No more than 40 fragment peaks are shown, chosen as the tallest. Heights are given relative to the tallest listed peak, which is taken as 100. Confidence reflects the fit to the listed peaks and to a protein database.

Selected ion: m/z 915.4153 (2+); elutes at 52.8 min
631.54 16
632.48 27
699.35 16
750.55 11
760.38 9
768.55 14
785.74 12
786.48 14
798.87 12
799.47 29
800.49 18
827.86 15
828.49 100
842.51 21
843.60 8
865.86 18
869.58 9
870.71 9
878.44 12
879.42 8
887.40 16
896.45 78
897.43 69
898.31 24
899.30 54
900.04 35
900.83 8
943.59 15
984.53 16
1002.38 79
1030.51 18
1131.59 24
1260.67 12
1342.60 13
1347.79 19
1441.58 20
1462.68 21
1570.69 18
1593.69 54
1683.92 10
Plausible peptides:
* VHMDSETSDPNEVEIK (confidence 0.99)
Modified residues: none
Calculated mass: 1828.8149 Da
Precursor mass error: +0.6 ppm
Intensity explained: 47%
Source protein: Exosome complex exonuclease DIS3 (DIS3, Q08162)
Location: 703-718
Species: Saccharomyces cerevisiae
Order taken from the database: P10-E12
Ions assigned:
631.54 16 ?
632.48 27 ?
699.35 16 b6
750.55 11 ?
760.38 9 ?
768.55 14 ?
785.74 12 ?
786.48 14 ?
798.87 12 ?
799.47 29 ?
800.49 18 ?
827.86 15 ?
828.49 100 y7
842.51 21 b15++
843.60 8 ?
865.86 18 y15++
869.58 9 ?
870.71 9 ?
878.44 12 ?
879.42 8 ?
887.40 16 b8
896.45 78 ?
897.43 69 ?
898.31 24 ?
899.30 54 ?
900.04 35 ?
900.83 8 ?
943.59 15 y8
984.53 16 ?
1002.38 79 b9
1030.51 18 y9
1131.59 24 y10
1260.67 12 y11
1342.60 13 b12
1347.79 19 y12
1441.58 20 b13
1462.68 21 y13
1570.69 18 b14
1593.69 54 y14
1683.92 10 ?

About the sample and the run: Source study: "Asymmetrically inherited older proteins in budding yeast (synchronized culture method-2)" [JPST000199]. This one is from Saccharomyces cerevisiae. Sample details: run type: fraction series; material: mother cells; time: one synchronized cell cycle from virgin G1 cells; fraction: 3. Proteolysis: trypsin. MS instrument: LTQ Orbitrap. Expect fragment mass errors of up to 0.5 m/z.